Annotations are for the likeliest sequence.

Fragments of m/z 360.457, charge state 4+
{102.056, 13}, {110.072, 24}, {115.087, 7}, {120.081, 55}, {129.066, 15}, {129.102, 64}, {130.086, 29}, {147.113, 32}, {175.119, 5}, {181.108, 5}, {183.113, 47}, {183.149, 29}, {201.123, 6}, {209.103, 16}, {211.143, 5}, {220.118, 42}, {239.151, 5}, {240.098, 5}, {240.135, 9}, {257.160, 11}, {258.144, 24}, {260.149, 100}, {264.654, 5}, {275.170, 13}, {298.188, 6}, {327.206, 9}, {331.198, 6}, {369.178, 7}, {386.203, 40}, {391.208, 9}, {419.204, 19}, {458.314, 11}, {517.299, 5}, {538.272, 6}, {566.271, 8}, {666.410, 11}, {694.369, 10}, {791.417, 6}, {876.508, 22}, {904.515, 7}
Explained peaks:
147.113 → y1
275.170 → y2
517.299 → y4
129.102 → y1-H2O
130.086 → y1-NH3
257.160 → y2-H2O
258.144 → y2-NH3
386.203 → y3-H2O
419.204 → b4-H2O
566.271 → b5-H2O
694.369 → b6-H2O
791.417 → b7-H2O
904.515 → b8-H2O
102.056 → a1
201.123 → a2
110.072 → imm(H)
120.081 → imm(F)
First choice: EVAHFKPIIEQK
Chance of being right: 90%
PTMs: none
Calculated monoisotopic mass: 1437.7980 Da
Intensity explained: 49%
Backbone bonds with an ion: 3 of 11
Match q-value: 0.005
Species: Bacillus subtilis

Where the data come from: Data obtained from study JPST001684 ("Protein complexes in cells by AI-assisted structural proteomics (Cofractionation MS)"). The origin of the sample is Bacillus subtilis subsp. subtilis str. 168. Conditions of this sample: strain: 168. Protease for the digest: trypsin. Mass spectrometer used: Q Exactive.